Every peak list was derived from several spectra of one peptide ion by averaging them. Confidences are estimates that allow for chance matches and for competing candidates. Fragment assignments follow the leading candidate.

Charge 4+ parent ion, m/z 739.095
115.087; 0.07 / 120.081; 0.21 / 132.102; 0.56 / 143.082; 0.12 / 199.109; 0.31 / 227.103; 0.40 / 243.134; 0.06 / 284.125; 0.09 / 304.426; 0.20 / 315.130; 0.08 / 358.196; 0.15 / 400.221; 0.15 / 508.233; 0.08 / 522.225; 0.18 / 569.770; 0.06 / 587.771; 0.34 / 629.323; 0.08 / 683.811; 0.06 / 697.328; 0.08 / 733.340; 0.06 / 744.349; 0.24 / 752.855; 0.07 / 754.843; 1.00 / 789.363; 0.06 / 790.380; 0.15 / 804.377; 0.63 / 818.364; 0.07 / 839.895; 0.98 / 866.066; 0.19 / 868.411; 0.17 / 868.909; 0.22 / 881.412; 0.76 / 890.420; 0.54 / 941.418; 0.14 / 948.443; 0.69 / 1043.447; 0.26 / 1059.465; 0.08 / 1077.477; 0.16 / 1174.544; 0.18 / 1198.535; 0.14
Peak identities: y1 +L at 132.102; y3 +PE at 358.196; y5 +RD at 629.323; y6 +D at 744.349; y8 +GF at 948.443; y9 +E at 1077.477; y10 +P at 1174.544; y10²⁺ at 587.771; b2 +AA at 143.082; b4 +DG at 315.130; b12²⁺ at 697.328; b13²⁺ +D at 754.843; b14²⁺ +V at 804.377; b15²⁺ +A at 839.895; b16²⁺ +T at 890.420; b23³⁺ at 866.066; b25³⁺ +PE at 941.418; y2-H2O at 243.134; y9-H2O at 1059.465; b16-H2O²⁺ at 881.412; a2 at 115.087; TP internal at 199.109; PE internal at 227.103; PEG internal at 284.125; imm. F at 120.081
Putative IDs:
- AADGLWEEHRVEDVATPEGFDRDPEL (prob. 0.99)
Mods: none; Chemical formula: C128H189N35O46; Calculated mass: 2952.3526 Da; Backbone bonds with an ion: 13 of 25; Organism: Escherichia coli; Order not fixed by the main ion series: D3-G4, L5-E12, G19-F20, R22-D23, P24-E25

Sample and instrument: This one is from Escherichia coli. The method of fragmentation was HCD.